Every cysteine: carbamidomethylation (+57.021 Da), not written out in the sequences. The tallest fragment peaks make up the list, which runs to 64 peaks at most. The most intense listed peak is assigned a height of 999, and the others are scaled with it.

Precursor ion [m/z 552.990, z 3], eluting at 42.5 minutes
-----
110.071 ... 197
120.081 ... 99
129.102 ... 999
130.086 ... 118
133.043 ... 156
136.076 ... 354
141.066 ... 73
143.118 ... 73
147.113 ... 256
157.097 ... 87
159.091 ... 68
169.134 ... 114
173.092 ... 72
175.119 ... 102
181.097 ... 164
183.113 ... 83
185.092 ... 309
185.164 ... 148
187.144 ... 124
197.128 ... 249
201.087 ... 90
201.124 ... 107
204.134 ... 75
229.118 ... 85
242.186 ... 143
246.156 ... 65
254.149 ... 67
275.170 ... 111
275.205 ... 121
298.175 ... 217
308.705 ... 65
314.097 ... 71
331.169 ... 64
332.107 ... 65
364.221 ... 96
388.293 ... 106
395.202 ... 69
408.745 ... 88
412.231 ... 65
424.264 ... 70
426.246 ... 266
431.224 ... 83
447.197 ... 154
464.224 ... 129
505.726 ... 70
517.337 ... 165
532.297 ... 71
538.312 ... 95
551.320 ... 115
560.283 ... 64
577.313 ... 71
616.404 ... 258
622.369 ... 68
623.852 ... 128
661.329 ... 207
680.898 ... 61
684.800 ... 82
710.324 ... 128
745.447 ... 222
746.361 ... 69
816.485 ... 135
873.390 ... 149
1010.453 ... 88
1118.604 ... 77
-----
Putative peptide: [Delta:H(2)C(2)]-TGLIKGSGTAEVELKK (fairly high)
Monoisotopic mass: 1655.9458 Da
Intensity explained: 41%
Protein: Pyruvate kinase PKM (PKM, P14618)
Taxon: Homo sapiens
Precursor neutral mass: 1655.948 Da
Residues the ladder does not order: T1-G2, G6-T9
Annotation: y1-H2O at 129.10 | b2 at 185.09 | y5 at 616.40 | y1 at 147.11 | y6 at 745.45 | b3 at 298.18 | y4 at 517.34 | y7 at 816.49 | y12++ at 623.85 | y2 at 275.21 | y1-NH3 at 130.09 | y3 at 388.29 | y6-H2O++ at 364.22 | y7++ at 408.75 | a2 at 157.10 | y11 at 1118.60 | y5++ at 308.71 | b9-H2O++ at 412.23

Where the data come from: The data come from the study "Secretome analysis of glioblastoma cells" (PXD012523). Derived from Homo sapiens. Sample details: strain: LN308 glioblastoma cell line; material: conditioned medium (secretome); medium: serum-free DMEM; extract: ethanol-precipitated proteins, tryptic digest. Enzyme: trypsin. MS2 spectra: HCD, acquired on Q Exactive.